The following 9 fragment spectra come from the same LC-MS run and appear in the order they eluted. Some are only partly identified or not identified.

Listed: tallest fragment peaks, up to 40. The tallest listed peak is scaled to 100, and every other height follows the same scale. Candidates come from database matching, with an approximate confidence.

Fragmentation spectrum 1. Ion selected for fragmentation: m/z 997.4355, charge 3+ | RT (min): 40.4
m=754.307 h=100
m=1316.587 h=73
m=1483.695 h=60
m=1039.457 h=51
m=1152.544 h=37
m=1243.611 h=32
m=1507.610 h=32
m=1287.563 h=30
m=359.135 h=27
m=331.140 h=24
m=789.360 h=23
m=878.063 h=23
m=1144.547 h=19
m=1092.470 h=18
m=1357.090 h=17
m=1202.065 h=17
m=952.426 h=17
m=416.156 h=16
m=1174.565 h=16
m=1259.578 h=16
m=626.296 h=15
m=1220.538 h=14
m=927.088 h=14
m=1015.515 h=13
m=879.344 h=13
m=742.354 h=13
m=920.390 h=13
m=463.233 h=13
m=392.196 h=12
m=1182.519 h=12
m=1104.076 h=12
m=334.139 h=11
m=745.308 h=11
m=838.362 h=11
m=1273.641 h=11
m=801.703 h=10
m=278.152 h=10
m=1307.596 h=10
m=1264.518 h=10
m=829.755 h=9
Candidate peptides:
* GN[Ammonia-loss]GFGGDDEEFRKDPAYLSYYYANMK (confidence 70%)
* something else (confidence 30%)
Peak identities:
278.152	y2
331.140	a4
359.135	b4
392.196	y3
416.156	b5
463.233	y4
626.296	y5
742.354	y12++
745.308	b14-H2O++
754.307	b14++
789.360	y6
838.362	b16++
927.088	y23+++
952.426	y7
1039.457	y8
1092.470	b20-H2O++
1144.547	y18++
1152.544	y9
1202.065	y19++
1259.578	y20++
1307.596	y22-H2O++
1316.587	y22++
1357.090	b24++
1483.695	y12
1507.610	b14

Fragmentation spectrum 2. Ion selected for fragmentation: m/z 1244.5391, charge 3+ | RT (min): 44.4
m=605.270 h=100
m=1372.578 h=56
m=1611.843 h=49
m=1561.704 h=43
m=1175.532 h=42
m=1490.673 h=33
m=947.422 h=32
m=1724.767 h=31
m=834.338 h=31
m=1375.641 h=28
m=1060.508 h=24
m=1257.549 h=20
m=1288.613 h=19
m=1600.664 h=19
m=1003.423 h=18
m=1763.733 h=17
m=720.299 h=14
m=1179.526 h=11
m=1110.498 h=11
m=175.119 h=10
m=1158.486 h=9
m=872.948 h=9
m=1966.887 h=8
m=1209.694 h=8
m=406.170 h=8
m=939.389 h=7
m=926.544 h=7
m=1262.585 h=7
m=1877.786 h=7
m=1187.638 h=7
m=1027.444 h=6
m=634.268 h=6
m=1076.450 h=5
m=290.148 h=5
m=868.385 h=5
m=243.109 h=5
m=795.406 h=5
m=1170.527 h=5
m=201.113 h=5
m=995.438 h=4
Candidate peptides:
* MMGGGAGLQSHMVDPMYNQYADSLDLLNDPSMDR with an M+2 precursor (confidence 99%)
Modified residues: none
Matched intensity: 84%
Peak identities:
175.119	y1
243.109	internal NQ
290.148	y2
406.170	internal YNQ
605.270	y5
634.268	internal PMYNQ
720.299	y6
834.338	y7
939.389	b18++
947.422	y8
1003.423	b19++
1027.444	b11
1060.508	y9
1076.450	b20-NH3++
1158.486	b12
1170.527	y20-H2O++
1175.532	y10
1179.526	y20++
1257.549	b13
1288.613	y11
1372.578	b14
1375.641	y12
1490.673	y13
1561.704	y14
1600.664	b16
1724.767	y15
1763.733	b17
1877.786	b18
1966.887	y17

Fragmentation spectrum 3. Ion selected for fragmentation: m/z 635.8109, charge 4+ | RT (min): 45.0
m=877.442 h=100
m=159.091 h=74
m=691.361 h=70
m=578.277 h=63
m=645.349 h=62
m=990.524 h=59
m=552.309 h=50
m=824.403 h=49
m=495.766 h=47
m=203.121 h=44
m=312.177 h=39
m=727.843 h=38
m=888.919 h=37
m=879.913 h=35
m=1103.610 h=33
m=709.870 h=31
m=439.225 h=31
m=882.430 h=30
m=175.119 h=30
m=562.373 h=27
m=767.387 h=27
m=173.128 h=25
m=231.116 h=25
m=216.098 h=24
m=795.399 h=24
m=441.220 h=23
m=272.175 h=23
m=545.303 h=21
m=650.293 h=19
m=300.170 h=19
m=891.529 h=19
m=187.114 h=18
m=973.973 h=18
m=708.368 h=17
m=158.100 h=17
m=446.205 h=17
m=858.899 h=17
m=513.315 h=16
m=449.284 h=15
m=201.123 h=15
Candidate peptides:
* MVSQFGLENDEWLLWLHEHR with an M+1 precursor (confidence 99%)
Modified residues: none
Matched intensity: 78%
Peak identities:
159.091	imm. W
175.119	y1
203.121	a2
216.098	internal SQ
231.116	b2
272.175	internal WL-CO
300.170	internal WL
312.177	y2
439.225	y6++
441.220	y3
446.205	b4
495.766	y7++
552.309	y8++
578.277	y4
645.349	y9++
650.293	b6
691.361	y5
709.870	y10++
767.387	y11++
824.403	y12++
877.442	y6
879.913	y13-H2O++
888.919	y13++
973.973	y15++
990.524	y7
1103.610	y8

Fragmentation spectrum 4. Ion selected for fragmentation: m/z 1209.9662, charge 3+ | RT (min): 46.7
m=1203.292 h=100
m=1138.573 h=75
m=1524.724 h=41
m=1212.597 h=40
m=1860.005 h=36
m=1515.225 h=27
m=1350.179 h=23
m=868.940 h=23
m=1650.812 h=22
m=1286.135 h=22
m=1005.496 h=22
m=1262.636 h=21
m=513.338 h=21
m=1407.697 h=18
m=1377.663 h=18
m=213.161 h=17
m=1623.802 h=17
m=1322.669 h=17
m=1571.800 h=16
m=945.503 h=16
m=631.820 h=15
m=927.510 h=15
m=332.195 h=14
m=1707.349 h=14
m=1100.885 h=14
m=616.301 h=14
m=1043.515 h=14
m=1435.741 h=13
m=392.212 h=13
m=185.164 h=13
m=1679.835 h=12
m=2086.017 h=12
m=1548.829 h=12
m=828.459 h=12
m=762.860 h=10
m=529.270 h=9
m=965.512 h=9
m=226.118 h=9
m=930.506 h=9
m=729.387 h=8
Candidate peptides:
* LVIGTLSQDKFPQISFDLVFDKEFELSHSGTK with an M+2 precursor (confidence 99%)
Modified residues: none
Matched intensity: 81%
Peak identities:
185.164	a2
213.161	b2
226.118	internal PQ
392.212	y4
529.270	y5
616.301	y6
631.820	y11++
729.387	y7
762.860	y13++
868.940	y15++
927.510	b9
945.503	b17++
1005.496	y9
1043.515	y18++
1100.885	y29+++
1138.573	y30+++
1203.292	parent-H2O+++
1212.597	y21++
1262.636	y11
1286.135	y22++
1350.179	y23++
1377.663	y12
1407.697	y24++
1515.225	y26++
1524.724	y13
1571.800	y27++
1623.802	y14
1650.812	y29++
1707.349	y30++
2086.017	y18

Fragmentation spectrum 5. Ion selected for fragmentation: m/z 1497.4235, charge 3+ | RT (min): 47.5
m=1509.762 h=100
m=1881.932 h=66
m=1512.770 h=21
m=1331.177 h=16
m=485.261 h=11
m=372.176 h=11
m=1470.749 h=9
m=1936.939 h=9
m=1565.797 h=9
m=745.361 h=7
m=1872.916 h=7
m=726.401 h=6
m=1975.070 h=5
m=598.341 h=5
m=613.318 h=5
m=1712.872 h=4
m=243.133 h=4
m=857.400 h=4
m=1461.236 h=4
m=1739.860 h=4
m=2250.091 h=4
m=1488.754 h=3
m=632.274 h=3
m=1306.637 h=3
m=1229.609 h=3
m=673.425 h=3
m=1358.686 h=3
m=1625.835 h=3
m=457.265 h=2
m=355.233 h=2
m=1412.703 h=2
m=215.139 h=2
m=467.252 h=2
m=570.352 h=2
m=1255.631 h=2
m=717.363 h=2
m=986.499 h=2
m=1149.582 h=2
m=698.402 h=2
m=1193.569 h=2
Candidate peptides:
* IEEILQPSTSMQLPPYPSTVDQHALSIPSPWQEDLSNVLK with an M+2 precursor (confidence 90%)
Modified residues: none
Matched intensity: 86%
Peak identities:
215.139	a2
243.133	b2
355.233	internal ILQ
372.176	b3
457.265	a4
467.252	b4-H2O
485.261	b4
570.352	a5
598.341	b5
632.274	internal PSTSMQ
673.425	y6
698.402	a6
726.401	b6
1229.609	b11
1331.177	y24++
1412.703	y25++
1461.236	y26++
1470.749	b13
1488.754	b27++
1509.762	y27++
1512.770	y13
1625.835	y14
1712.872	y15
1872.916	y34-H2O++
1881.932	y34++
1936.939	y35-H2O++

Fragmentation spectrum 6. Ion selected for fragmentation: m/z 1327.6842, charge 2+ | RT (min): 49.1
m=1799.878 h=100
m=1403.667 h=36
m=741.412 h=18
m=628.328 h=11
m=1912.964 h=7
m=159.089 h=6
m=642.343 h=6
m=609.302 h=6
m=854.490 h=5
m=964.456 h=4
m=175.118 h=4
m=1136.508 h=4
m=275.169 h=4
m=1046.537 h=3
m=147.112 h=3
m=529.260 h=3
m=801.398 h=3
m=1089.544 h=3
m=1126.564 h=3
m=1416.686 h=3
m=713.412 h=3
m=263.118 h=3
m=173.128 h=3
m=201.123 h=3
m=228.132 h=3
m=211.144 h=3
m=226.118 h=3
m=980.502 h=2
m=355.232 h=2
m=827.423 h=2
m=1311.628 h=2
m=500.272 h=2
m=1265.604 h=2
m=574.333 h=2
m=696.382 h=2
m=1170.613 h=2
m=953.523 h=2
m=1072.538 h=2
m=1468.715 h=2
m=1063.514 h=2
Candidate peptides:
* AAIVSGELIPWLPGLGDNVNFMSPR with an M+1 precursor (confidence 90%)
Modified residues: none
Matched intensity: 73%
Peak identities:
159.089	imm. W
175.118	y1
211.144	internal IP
228.132	internal GLG
355.232	b4
628.328	b7
713.412	a8
741.412	b8
854.490	b9
964.456	y8
1136.508	y10
1403.667	y13
1799.878	y16
1912.964	y17

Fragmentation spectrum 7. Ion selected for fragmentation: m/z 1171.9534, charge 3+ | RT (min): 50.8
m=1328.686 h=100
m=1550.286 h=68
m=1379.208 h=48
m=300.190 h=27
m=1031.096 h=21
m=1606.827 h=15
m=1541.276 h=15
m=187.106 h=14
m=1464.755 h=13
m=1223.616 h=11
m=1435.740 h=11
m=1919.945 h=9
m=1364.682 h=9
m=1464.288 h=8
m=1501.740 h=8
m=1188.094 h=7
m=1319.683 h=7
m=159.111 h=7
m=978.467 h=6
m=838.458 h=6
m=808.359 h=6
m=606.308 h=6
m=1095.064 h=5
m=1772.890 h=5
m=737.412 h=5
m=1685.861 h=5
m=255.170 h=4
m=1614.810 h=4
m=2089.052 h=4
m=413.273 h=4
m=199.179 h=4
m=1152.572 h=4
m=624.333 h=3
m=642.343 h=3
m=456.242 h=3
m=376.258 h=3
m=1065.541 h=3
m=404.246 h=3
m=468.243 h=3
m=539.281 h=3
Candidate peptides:
* SVLLGN[Deamidated]GLTPLAADVAVFSALHSSVLGLSDSDKEK with an M+2 precursor (confidence 90%)
Modified residues: deamidation on N6
Matched intensity: 86%
Peak identities:
159.111	a2
187.106	b2
300.190	b3
404.246	y3
413.273	b4
468.243	internal PLAAD
606.308	y5
624.333	b7-H2O
642.343	b7
737.412	b8-H2O
808.359	y7
838.458	b9-H2O
978.467	y9
1095.064	y21++
1152.572	y22++
1188.094	y23++
1223.616	y24++
1319.683	y26-H2O++
1328.686	y26++
1364.682	y13
1379.208	y27++
1435.740	y28++
1501.740	y14
1541.276	y31-H2O++
1550.286	y31++
1606.827	y32++
1614.810	y15
1685.861	y16
1772.890	y17
1919.945	y18

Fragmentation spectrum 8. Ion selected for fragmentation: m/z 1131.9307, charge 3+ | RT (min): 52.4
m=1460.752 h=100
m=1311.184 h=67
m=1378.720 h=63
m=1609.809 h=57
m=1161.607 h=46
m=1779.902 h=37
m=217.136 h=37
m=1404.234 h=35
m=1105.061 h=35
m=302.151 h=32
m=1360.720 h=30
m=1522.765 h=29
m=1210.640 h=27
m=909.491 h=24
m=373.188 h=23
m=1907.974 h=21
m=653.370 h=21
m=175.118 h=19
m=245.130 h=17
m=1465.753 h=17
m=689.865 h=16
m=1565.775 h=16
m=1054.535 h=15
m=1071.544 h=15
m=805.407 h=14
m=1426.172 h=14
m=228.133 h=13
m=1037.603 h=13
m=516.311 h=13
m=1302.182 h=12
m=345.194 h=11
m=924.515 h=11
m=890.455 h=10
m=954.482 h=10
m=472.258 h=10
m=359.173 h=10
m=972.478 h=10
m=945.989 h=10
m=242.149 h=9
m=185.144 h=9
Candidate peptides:
* MIGAVNSVEAVITSIQGLSGSPEDLSALHDLLR with an M+1 precursor (confidence 99%)
Modified residues: none
Matched intensity: 79%
Peak identities:
175.118	y1
217.136	a2
228.133	internal GAV
242.149	internal IQ
245.130	b2
302.151	b3
345.194	a4
373.188	b4
472.258	b5
516.311	y4
653.370	y5
689.865	y12++
805.407	y15++
890.455	y17++
924.515	y8
954.482	y18++
972.478	b10
1037.603	y9
1054.535	y20++
1071.544	b11
1105.061	y21++
1161.607	y22++
1302.182	y25-H2O++
1311.184	y25++
1360.720	y26++
1378.720	y12
1404.234	y27++
1465.753	y13
1522.765	y14
1609.809	y15
1779.902	y17
1907.974	y18

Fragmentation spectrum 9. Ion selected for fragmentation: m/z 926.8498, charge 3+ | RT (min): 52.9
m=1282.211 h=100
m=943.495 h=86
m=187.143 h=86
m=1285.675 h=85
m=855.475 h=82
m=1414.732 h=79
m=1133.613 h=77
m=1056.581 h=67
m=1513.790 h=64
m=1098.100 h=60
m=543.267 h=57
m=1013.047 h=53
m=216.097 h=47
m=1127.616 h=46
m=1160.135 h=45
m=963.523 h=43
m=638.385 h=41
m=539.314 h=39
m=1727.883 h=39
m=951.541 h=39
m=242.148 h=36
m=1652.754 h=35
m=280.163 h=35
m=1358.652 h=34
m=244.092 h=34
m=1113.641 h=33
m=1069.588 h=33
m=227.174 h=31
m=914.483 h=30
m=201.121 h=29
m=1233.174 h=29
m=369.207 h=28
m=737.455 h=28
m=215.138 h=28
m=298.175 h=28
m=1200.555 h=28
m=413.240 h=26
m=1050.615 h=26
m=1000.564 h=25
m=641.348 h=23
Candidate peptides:
* TLPSLAGLVVVDVVEGTAISSLIHMQK with an M+1 precursor (confidence 99%)
Modified residues: none
Matched intensity: 67%
Peak identities:
187.143	a2
201.121	internal SL
215.138	b2
227.174	internal LI
242.148	internal LAG
280.163	internal LPS-H2O
298.175	internal LPS
369.207	internal PSLA
539.314	internal PSLAGL
543.267	y4
943.495	y8
963.523	y18++
1013.047	y19++
1056.581	y9
1069.588	y20++
1098.100	y21++
1127.616	y10
1133.613	y22++
1282.211	y25++
1285.675	y12
1414.732	y13
1513.790	y14
1727.883	y16

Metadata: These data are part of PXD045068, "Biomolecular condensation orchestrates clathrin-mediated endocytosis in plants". Origin (species): Arabidopsis thaliana. The study asks how the disordered TPLATE complex subunits AtEH1 and AtEH2 drive biomolecular condensation during clathrin-mediated endocytosis in plants. Proximity labelling with AtEH1 fused to TurboID in Arabidopsis cell suspension cultures identified proximal proteins, compared against a large set of TurboID experiments with unrelated baits. Sample conditions: strain: PSB-D; material: cell suspension culture. The proteins were cleaved with trypsin. Run on Q Exactive.